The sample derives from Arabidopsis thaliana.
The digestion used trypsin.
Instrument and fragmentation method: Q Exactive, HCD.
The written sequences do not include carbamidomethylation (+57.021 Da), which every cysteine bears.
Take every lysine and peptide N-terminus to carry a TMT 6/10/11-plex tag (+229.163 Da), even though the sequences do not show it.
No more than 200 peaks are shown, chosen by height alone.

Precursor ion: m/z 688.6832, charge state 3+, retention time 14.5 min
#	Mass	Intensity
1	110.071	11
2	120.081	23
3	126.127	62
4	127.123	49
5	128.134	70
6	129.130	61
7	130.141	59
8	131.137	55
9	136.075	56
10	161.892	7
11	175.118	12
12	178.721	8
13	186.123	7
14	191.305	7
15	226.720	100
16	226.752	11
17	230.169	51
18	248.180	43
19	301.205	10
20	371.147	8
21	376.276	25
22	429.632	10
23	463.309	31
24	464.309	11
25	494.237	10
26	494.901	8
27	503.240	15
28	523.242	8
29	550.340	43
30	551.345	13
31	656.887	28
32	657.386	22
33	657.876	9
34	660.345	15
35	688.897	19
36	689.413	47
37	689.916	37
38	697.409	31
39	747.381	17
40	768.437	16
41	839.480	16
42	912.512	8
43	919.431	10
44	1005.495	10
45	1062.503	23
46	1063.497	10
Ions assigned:
- 120.081: F immonium
- 126.127: reporter
- 127.123: reporter
- 128.134: reporter
- 129.130: reporter
- 130.141: reporter
- 131.137: reporter
- 136.075: Y immonium
- 230.169: cleaved tag
- 301.205: b1
- 376.276: y1
- 463.309: y2
- 464.309: y2+i
- 550.340: y3
- 551.345: y3+i
- 660.345: b5
- 697.409: y4
- 747.381: b6
- 768.437: y5
- 839.480: y6
- 1005.495: b9
- 1062.503: b10
- 1063.497: b10+i
Proposed sequence: ASSQGSGNSGYAAFSSK
Confidence in the match: 0.99
Other contenders: none in contention
Modifications: only the fixed ones
Chemical formula: C82[13C]8H140N22[15N]2O31
Precursor mass error: -2.3 ppm
Backbone bonds with an ion: 11 of 16
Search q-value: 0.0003
Order taken from the database: S2-G5, G7-S9